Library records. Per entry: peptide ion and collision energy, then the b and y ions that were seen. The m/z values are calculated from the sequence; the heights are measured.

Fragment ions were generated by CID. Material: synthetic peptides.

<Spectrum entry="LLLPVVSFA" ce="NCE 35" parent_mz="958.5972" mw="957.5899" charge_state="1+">
<mz_values>619.34 869.55 635.45 732.43 522.29 722.48 536.38 423.22 845.51</mz_values>
<intensity_values>1000 730 520 300 280 220 140 90 10</intensity_values>
<ann>"y6" "b8" "b6" "y7" "y5" "b7" "b5" "y4" "y8"</ann>
</Spectrum>

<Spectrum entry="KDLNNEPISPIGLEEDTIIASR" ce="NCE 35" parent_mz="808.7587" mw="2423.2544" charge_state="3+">
<mz_values>904.47 446.27 990.00 1033.52 1011.51 1046.54 696.38 924.48 714.34 707.38 775.43 855.97 1034.53 333.19 750.90 933.46 660.40 882.94 760.90 1203.62 559.36 1125.58 1221.65 602.31 611.33 639.84 1082.06 1146.60 262.15 554.79 920.49 1278.67 825.42 977.51 573.80 506.26 658.86 1148.59 517.26 585.30 1091.07 1108.56 1391.75 1413.76 357.67 452.74 471.26 1500.79 244.13 330.71 357.21 1316.71 406.20</mz_values>
<intensity_values>1000 983 965 914 896 896 879 879 862 724 707 655 586 517 500 483 431 431 396 396 379 293 259 207 207 207 190 190 172 172 155 155 138 138 121 103 103 103 86 86 86 69 69 69 52 52 52 52 34 34 34 34 17</intensity_values>
<ann>"y8" "y4" "b18^2" "y9" "b9" "b19^2" "b13^2" "b8" "b6" "y13^2" "y7" "y16^2" "y19^2" "y3" "y14^2" "b17^2" "y6" "b16^2" "b14^2" "y11" "y5" "b21^2" "b11" "y11^2" "b11^2" "b12^2" "b20^2" "y10" "y2" "b10^2" "y17^2" "b12" "b15^2" "y18^2" "y10^2" "b9^2" "y12^2" "y21^2" "y9^2" "b5" "y20^2" "b10" "b13" "y13" "b6^2" "y8^2" "b4" "y14" "b2" "y6^2" "b3" "y12" "b7^2"</ann>
</Spectrum>

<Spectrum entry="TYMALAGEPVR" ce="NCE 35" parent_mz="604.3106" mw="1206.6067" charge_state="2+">
<mz_values>557.30 628.34 651.32 371.24 837.38 943.50 580.28 500.28 741.43 812.46 708.34 467.20 472.26 265.12 396.16 1033.50 934.43 553.79 274.19 175.12</mz_values>
<intensity_values>1000 540 510 310 300 280 260 240 220 170 160 130 130 100 90 80 50 40 30 20</intensity_values>
<ann>"y5" "y6" "b6" "y3" "b8" "y9" "b5" "y4" "y7" "y8" "b7" "b4" "y9^2" "b2" "b3" "b10" "b9" "y10^2" "y2" "y1"</ann>
</Spectrum>

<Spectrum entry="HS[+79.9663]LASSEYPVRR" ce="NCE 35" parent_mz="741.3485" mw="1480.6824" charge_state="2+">
<mz_values>589.32 672.82 690.40 527.34 906.48 955.36 792.29 1064.55 305.06 663.25 819.45 1307.58 478.18 489.19 497.26 993.51 331.22 654.29 526.71 1177.63 410.23 430.29</mz_values>
<intensity_values>1000 500 440 320 170 140 120 100 70 70 70 60 50 50 40 40 30 30 20 20 10 10</intensity_values>
<ann>"y10^2" "y11^2" "y5" "y4" "y7" "b8" "b7" "y9" "b2" "b6" "y6" "b11" "b8^2" "b4" "y8^2" "y8" "y2" "b11^2" "b9^2" "y10" "y6^2" "y3"</ann>
</Spectrum>

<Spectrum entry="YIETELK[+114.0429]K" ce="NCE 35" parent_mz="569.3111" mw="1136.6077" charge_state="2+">
<mz_values>861.47 732.43 277.15 502.33 631.38 406.20 389.25 636.29 749.37 507.24 496.26 431.24 991.51 487.78 974.55</mz_values>
<intensity_values>1000 420 300 300 170 140 120 110 90 80 50 40 40 30 20</intensity_values>
<ann>"y6" "y5" "b2" "y3" "y4" "b3" "y2" "b5" "b6" "b4" "b7^2" "y6^2" "b7" "y7^2" "y7"</ann>
</Spectrum>

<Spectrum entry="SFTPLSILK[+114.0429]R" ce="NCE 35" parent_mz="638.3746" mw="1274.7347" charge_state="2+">
<mz_values>470.80 521.32 940.59 730.46 336.16 530.34 417.26 235.11 1041.64 546.29 746.41 843.54 643.42 859.49 1101.63 594.86 365.73</mz_values>
<intensity_values>1000 730 570 210 160 160 100 50 50 40 40 40 30 30 30 20 10</intensity_values>
<ann>"y7^2" "y8^2" "y7" "y5" "b3" "y3" "y2" "b2" "y8" "b5" "b7" "y6" "y4" "b8" "b9" "y9^2" "y5^2"</ann>
</Spectrum>

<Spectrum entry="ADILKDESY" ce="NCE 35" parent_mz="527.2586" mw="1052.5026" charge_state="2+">
<mz_values>754.36 641.28 434.23 872.44 413.24 300.16 867.45 785.40 182.08 269.11 513.18 187.07 491.74 656.36 541.33 436.72 982.47 321.14 398.16</mz_values>
<intensity_values>1000 830 700 680 380 370 370 260 230 160 120 70 70 50 40 30 30 10 10</intensity_values>
<ann>"y6" "y5" "y7^2" "b8" "b4" "b3" "y7" "b7" "y1" "y2" "y4" "b2" "y8^2" "b6" "b5" "b8^2" "y8" "y5^2" "y3"</ann>
</Spectrum>

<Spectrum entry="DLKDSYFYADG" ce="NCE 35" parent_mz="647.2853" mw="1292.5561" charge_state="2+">
<mz_values>609.77 869.40 1032.47 1103.50 722.34 572.24 425.17 552.26 516.74 1065.45 262.10 559.27 937.36 589.77 735.30 357.21 191.07 229.12 472.24 533.23 361.67 822.33</mz_values>
<intensity_values>1000 820 590 580 510 450 390 340 290 190 140 140 120 110 110 80 60 60 60 40 20 20</intensity_values>
<ann>"b10^2" "b7" "b8" "b9" "b6" "y5" "y4" "b9^2" "b8^2" "y9" "y3" "b5" "y8" "y10^2" "y6" "b3" "y2" "b2" "b4" "y9^2" "b6^2" "y7"</ann>
</Spectrum>

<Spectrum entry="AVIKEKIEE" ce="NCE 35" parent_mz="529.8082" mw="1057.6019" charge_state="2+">
<mz_values>444.76 888.50 775.42 494.29 518.28 171.11 647.32 284.20 388.21 277.10 541.33 324.17</mz_values>
<intensity_values>1000 410 330 160 140 70 60 50 30 20 20 10</intensity_values>
<ann>"y7^2" "y7" "y6" "y8^2" "y4" "b2" "y5" "b3" "y6^2" "y2" "b5" "y5^2"</ann>
</Spectrum>